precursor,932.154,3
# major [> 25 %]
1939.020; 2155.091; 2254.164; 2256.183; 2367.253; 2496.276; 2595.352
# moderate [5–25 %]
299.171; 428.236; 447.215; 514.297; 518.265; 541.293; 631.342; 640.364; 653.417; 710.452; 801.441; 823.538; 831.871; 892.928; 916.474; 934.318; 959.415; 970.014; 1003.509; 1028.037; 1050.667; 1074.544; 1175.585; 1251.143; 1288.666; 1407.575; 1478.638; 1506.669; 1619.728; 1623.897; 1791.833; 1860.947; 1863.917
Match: AQVEIVTDGEEP[+15.9949]AEM[+15.9949]IQVLGPKPALK (0.35)
Labelled peaks: 299.171 -> b3+, 541.293 -> b5+, 640.364 -> b6+, 710.452 -> y7+, 823.538 -> y8+, 970.014 -> y18++, 1050.667 -> y10+, 1175.585 -> b22-NH3++, 1623.897 -> y15+, 1939.020 -> y18+, 2155.091 -> y20+, 2254.164 -> y21+, 2367.253 -> y22+, 2496.276 -> y23+, 2595.352 -> y24+

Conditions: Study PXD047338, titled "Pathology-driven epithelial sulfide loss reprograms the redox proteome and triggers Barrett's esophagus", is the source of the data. In terms of species, the sample is from Homo sapiens. Conditions of this sample: material: esophageal biopsy. For digestion, trypsin was used. Instrument of acquisition: timsTOF Pro 2.